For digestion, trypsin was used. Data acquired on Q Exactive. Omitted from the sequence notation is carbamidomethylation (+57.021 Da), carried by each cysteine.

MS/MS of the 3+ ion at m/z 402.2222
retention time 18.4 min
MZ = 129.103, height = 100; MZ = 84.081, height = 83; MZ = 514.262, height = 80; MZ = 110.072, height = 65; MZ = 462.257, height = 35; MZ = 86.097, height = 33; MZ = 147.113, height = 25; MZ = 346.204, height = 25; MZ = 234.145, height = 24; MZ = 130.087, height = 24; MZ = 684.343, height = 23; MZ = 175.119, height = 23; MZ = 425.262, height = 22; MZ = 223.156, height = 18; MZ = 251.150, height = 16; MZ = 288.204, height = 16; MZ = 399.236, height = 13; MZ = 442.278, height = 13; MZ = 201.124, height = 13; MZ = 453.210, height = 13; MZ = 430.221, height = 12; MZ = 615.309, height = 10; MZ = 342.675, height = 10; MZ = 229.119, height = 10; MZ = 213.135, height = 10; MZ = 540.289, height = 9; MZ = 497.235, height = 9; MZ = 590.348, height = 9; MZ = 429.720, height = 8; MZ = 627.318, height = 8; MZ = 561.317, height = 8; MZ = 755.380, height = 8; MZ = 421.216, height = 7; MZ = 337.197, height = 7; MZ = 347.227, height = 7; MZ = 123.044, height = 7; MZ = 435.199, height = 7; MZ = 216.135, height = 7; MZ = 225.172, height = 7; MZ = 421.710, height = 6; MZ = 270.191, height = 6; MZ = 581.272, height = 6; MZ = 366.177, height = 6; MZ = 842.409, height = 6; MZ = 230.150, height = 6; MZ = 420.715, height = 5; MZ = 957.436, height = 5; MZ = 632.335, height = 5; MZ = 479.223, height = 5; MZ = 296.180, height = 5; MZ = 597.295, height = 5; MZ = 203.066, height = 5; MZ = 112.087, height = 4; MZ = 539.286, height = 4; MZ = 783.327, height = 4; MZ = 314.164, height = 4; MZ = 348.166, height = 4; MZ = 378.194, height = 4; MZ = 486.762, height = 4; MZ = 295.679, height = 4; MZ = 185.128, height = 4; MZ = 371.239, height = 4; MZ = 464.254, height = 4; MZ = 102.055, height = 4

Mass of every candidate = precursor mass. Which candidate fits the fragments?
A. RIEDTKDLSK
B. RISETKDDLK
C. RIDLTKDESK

Candidate A. Looking at matched b and y ions, we get 12 for A, 2 for B and 3 for C.

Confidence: secure, 99%
Interpreted peaks:
147.113,y(1)
234.145,y(2)
347.227,y(3)
462.257,y(4)
590.348,y(5)
295.679,y(5)++
346.204,y(6)++
270.191,b(2)
399.236,b(3)
514.262,b(4)
615.309,b(5)
429.720,b(7)++
129.103,y(1)-H2O
130.087,y(1)-NH3
216.135,y(2)-H2O
337.197,y(6)-H2O++
497.235,b(4)-NH3
597.295,b(5)-H2O
420.715,b(7)-H2O++
371.239,a(3)
84.081,imm(K-NH3)
86.097,imm(L/I)
102.055,imm(E)
112.087,imm(R-NH3)